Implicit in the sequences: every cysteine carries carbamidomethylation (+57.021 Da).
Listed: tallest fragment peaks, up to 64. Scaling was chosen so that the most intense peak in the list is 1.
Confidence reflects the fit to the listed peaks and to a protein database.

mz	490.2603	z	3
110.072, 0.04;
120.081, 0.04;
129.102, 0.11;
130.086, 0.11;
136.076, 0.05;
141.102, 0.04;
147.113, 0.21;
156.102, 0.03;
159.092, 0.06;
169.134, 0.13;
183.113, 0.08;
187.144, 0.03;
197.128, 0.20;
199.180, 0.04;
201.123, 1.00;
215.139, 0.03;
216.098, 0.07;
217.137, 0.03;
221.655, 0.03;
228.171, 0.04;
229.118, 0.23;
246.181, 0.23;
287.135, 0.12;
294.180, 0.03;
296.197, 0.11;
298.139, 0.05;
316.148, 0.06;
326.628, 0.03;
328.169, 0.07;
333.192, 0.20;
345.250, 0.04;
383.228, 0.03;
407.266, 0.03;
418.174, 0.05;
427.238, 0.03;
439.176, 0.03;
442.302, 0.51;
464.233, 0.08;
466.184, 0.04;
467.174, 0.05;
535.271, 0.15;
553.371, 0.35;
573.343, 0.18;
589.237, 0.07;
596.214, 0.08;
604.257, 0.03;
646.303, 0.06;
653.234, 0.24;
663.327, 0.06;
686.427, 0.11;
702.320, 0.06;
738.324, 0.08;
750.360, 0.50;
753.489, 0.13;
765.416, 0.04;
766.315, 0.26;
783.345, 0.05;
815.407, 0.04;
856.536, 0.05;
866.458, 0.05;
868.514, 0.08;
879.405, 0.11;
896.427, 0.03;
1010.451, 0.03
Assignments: imm(H) at 110.072, y1-H2O at 129.102, y1-NH3 at 130.086, y1 at 147.113, y4^2 at 221.655, y2-H2O at 228.171, y2 at 246.181, int. PVV at 296.197, b6-H2O^2 at 326.628, int. MPV at 328.169, y3 at 345.250, int. MPVV at 427.238, y4 at 442.302, b4-H2O at 466.184, b4-NH3 at 467.174, y5 at 573.343, b5-NH3 at 596.214, b6-NH3 at 653.234, y6 at 686.427, b7-NH3 at 766.315, b7 at 783.345, y8 at 856.536, b8-NH3 at 879.405, b8 at 896.427, b9-NH3 at 1010.451
Matches:
- QAM[+15.9949]HEGLLMPVVK, secure, 99%
Modifications: oxidation on M3; Molecular formula: C64H109N17O18S2; Theoretical neutral mass: 1467.7578 Da; Precursor mass error: +0.9 ppm; Share of listed intensity explained: 39%; Cleavages seen: 7 of 12; Neutral mass: 1467.759 Da
Probable co-eluting peptide: DLSQAMWK [z=2] - b2 at 229.118, b3 at 316.148, y2 at 333.192, y3 at 464.233, y4 at 535.271, y5 at 663.327, y6 at 750.360

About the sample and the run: The sample analysed here came from Homo sapiens. Conditions of this sample: strain: HEK293T; material: cells; method: Q Exactive, data-dependent MS/MS. The peptides come from proteins digested with trypsin. Method used for fragmentation: HCD.